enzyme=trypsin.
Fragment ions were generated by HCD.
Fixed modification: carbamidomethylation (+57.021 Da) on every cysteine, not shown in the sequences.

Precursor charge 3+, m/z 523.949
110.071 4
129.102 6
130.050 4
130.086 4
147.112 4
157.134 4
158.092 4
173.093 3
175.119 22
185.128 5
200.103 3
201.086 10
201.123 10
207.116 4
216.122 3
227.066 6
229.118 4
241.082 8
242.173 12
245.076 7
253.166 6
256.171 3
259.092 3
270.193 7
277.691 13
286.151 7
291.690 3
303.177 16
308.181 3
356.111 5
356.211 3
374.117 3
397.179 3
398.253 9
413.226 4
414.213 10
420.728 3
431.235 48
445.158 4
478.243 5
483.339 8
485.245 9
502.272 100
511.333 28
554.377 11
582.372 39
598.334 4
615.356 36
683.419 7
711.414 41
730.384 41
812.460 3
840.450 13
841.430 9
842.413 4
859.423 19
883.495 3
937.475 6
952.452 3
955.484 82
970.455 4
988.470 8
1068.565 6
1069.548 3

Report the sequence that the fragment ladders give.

The precursor appears at m/z 523.949 with charge 3+; its neutral mass is 1568.825 Da.

y ladder, read from the C-terminal end, beginning with water plus a proton (19.018):
y1 175.119: +156.101 = R
y2 303.177: +128.058 = Q
y3 431.235: +128.058 = Q
y4 502.272: +71.037 = A
y5 615.356: +113.084 = L/I
y6 730.384: +115.028 = D
y7 859.423: +129.039 = E
y8 988.470: +129.047 = E
End of the y ladder to MH+: 581.36 = a stretch of undetermined residues

Starting from a proton (1.007), the b series reads from the N-terminus:
b2 270.193: +269.186 = a gap that may be L/I + R (this step gives no order)
b3 398.253: +128.060 = Q
b4 511.333: +113.080 = L/I
b5 582.372: +71.039 = A
b6 711.414: +129.042 = E
b7 840.450: +129.036 = E
b8 955.484: +115.034 = D
b9 1068.565: +113.081 = L/I

Sequence with mass gaps: <269.186>QLAEEDLAQQR. Leu and Ile weigh the same, so both are written L.

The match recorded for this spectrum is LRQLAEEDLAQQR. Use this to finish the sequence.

269.186 = LR (calculated 269.185)
The peptide's calculated mass is 1568.827 Da.

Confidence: near certain
Peak assignments: int LA-CO 157.134, y1-NH3 158.092, int AE-CO 173.093, y1 175.119, int LA 185.128, int AQ 200.103, int AE 201.086, int DL-CO 201.123, y3++ 216.122, int ED-H2O 227.066, int DL 229.118, int EE-H2O 241.082, int ED 245.076, b2-NH3 253.166, b4++ 256.171, int EE 259.092, b2 270.193, y2-NH3 286.151, b5++ 291.690, y2 303.177, y5++ 308.181, int EED-H2O 356.111, b6++ 356.211, int EED 374.117, b3 398.253, y3-H2O 413.226, y3-NH3 414.213, b7++ 420.728, y3 431.235, int AEED 445.158, b8++ 478.243, a4 483.339, y4-NH3 485.245, y4 502.272, b4 511.333, a5 554.377, b5 582.372, y5-NH3 598.334, y5 615.356, a6 683.419, b6 711.414, y6 730.384, a7 812.460, b7 840.450, y7 859.423, b8-H2O 937.475, b8 955.484, y8-H2O 970.455, y8 988.470, b9 1068.565